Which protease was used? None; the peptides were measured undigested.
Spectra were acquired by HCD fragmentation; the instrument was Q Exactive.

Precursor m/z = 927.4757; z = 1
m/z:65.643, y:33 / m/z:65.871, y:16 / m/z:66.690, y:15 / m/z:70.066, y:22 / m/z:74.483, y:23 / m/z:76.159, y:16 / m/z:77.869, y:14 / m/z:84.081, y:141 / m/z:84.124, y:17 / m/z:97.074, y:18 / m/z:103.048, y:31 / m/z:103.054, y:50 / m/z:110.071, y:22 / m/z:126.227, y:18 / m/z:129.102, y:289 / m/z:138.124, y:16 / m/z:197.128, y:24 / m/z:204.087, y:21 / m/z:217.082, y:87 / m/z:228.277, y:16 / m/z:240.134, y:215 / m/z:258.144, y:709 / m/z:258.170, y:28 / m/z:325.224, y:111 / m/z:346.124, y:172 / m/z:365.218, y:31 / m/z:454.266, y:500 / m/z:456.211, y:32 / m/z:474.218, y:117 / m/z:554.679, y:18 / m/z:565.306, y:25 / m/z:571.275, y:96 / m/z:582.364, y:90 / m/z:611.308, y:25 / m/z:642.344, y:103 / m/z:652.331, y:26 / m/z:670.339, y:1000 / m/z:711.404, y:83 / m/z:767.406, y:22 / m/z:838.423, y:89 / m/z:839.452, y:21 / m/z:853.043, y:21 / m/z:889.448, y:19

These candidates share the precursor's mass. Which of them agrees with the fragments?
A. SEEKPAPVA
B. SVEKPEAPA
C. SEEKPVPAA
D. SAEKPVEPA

C, which is SEEKPVPAA. Number of matched b and y ions: 8 for A, 3 for B, 11 for C and 1 for D.

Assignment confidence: 0.99
Assignments: y3+ = 258.14; y5+ = 454.27; y6+ = 582.36; y7+ = 711.40; b2+ = 217.08; b3+ = 346.12; b4+ = 474.22; b5+ = 571.28; b6+ = 670.34; b7+ = 767.41; b8+ = 838.42; y3-H2O+ = 240.13; b4-H2O+ = 456.21; b6-H2O+ = 652.33; a6+ = 642.34; int PV = 197.13; int KPV = 325.22; int PVPA = 365.22; imm. P = 70.07; imm. K-NH3 = 84.08